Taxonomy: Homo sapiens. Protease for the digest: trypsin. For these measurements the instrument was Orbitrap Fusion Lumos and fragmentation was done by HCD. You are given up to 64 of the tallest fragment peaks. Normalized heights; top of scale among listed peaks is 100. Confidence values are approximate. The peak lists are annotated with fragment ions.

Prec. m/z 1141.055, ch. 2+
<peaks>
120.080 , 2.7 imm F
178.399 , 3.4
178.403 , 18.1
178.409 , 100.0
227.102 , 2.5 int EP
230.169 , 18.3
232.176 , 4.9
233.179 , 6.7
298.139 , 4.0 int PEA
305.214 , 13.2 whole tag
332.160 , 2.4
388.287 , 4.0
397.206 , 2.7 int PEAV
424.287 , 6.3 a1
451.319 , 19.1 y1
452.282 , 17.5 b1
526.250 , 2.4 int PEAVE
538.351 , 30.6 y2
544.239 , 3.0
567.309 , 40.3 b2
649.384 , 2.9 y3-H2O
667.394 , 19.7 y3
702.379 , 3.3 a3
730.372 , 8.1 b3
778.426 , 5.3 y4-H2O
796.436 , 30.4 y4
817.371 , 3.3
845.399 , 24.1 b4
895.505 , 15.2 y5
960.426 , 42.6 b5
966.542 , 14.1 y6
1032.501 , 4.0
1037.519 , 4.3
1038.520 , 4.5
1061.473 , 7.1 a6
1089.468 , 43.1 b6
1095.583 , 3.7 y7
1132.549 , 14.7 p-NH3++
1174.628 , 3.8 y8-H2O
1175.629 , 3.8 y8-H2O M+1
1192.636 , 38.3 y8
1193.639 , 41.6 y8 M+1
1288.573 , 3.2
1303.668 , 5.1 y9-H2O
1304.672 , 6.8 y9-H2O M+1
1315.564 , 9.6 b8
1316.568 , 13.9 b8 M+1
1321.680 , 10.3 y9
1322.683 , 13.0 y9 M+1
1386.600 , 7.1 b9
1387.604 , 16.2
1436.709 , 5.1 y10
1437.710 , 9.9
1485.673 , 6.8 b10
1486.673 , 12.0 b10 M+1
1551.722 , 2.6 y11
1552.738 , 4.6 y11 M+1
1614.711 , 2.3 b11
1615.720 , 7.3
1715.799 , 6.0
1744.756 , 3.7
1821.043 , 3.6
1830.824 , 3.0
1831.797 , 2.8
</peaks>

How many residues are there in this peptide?
Residues: 14.

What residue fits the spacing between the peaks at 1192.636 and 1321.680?
Gap: 129.044 | Match: glutamate (E) | Residue mass: 129.043

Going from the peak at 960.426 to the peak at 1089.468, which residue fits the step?
Subtraction gives 129.042, which matches the residue mass of glutamate (E) (129.043).

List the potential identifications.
{"[TMTpro]-FDYDDEPEAVEESK[TMTpro]": 0.99}

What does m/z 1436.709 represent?
m/z: 1436.709 | Ion: y10 | Description: the last 10 residues (DEPEAVEESK), charge 1+

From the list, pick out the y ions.
y1, y2, y3, y4, y5, y6, y7, y8, y9, y10 and y11.

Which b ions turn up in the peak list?
b1, b2, b3, b4, b5, b6, b8, b9, b10 and b11.

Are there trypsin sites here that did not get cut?
No, none.